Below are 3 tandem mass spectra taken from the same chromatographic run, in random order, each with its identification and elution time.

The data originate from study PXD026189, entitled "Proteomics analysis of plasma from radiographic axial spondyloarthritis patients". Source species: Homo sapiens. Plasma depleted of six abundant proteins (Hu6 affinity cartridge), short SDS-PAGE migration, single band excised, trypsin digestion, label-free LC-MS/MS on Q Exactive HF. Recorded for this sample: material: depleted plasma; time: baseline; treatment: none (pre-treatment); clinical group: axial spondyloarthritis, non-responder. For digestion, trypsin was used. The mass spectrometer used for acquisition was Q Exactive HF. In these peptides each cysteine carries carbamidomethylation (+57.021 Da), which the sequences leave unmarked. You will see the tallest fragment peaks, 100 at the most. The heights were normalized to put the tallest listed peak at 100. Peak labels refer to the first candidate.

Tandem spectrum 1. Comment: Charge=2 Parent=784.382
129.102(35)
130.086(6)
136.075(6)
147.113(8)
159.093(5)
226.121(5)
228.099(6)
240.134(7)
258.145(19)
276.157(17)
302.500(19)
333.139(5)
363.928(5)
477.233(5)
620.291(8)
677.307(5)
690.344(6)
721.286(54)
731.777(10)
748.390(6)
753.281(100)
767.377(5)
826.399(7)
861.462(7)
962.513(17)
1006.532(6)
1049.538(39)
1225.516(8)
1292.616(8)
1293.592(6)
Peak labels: 129.102 is y1-H2O, 130.086 is y1-NH3, 147.113 is y1, 159.093 is immonium W, 228.099 is b3-H2O, 258.145 is y2-H2O, 276.157 is y2, 333.139 is b4, 620.291 is y5, 690.344 is y12^2, 748.390 is y6, 861.462 is y7, 962.513 is y8, 1049.538 is b10, 1292.616 is b12
Best candidate: STGSWSTLKTQDQ[Deamidated]K (99%)
Recorded at 24.7 min

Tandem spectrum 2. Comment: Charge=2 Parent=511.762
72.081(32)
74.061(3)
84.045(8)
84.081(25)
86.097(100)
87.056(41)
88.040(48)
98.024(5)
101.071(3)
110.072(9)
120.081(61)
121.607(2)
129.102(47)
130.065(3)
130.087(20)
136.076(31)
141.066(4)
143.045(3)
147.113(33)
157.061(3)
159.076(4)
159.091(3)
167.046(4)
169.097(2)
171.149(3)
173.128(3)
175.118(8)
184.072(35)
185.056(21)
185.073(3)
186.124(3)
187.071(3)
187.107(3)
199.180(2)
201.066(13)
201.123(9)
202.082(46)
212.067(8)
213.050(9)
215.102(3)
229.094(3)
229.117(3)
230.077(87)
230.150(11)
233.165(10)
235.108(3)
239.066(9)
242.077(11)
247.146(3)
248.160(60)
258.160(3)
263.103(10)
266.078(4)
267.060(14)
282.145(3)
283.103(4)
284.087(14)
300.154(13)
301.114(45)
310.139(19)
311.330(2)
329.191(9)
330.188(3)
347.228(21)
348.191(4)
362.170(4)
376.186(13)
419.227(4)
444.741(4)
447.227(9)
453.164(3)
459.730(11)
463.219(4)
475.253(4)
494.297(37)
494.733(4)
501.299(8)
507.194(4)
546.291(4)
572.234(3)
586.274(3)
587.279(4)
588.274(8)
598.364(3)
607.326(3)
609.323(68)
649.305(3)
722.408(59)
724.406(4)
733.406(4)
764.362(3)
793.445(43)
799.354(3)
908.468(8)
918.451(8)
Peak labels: 72.081 is immonium V, 74.061 is immonium T, 84.081 is immonium K-NH3, 86.097 is immonium L/I, 87.056 is a1, 88.040 is immonium D, 120.081 is immonium F, 129.102 is y1-H2O, 130.087 is y1-NH3, 147.113 is y1, 159.076 is int N[Deamidated]A-CO, 173.128 is int VT-CO, 187.071 is int N[Deamidated]A, 201.123 is int VT, 202.082 is a2, 212.067 is b2-H2O, 213.050 is b2-NH3, 229.117 is int LD, 230.077 is b2, 230.150 is y2-H2O, 235.108 is int DF-CO, 247.146 is int FV, 248.160 is y2, 263.103 is int DF, 283.103 is b3-H2O, 284.087 is b3-NH3, 300.154 is int N[Deamidated]AL, 301.114 is b3, 347.228 is y3, 348.191 is int FVT, 362.170 is int DFV, 376.186 is int LDF, 463.219 is int DFVT, 475.253 is int LDFV, 494.297 is y4, 609.323 is y5, 722.408 is y6, 793.445 is y7, 908.468 is y8
Best candidate: NN[Deamidated]ALDFVTK (85%) or N[Deamidated]NALDFVTK (15%)
These differ only in where the modification sits.
Recorded at 54.0 min

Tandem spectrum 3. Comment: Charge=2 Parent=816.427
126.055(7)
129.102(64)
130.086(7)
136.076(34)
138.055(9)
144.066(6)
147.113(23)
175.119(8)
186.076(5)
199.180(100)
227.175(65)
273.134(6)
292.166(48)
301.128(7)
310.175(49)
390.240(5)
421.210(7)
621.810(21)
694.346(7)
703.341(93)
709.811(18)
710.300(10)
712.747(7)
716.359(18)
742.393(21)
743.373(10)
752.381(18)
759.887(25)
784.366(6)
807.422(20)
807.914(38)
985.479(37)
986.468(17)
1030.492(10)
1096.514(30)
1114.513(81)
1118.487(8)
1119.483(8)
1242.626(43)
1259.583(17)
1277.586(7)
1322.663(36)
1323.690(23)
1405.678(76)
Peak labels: 129.102 is y1-H2O, 130.086 is y1-NH3, 136.076 is immonium Y, 147.113 is y1, 199.180 is a2, 227.175 is b2, 292.166 is y2-H2O, 310.175 is y2, 390.240 is b3, 421.210 is y3-H2O, 621.810 is y9^2, 694.346 is y10-H2O^2, 703.341 is y10^2, 742.393 is y5, 743.373 is b11^2, 759.887 is y11^2, 807.422 is precursor-H2O^2, 807.914 is precursor-NH3^2, 985.479 is y7, 1096.514 is y8-H2O, 1114.513 is y8, 1242.626 is y9, 1322.663 is b10, 1405.678 is y10
Best candidate: IIYKENERFQ[Deamidated]YK (95%)
Recorded at 28.1 min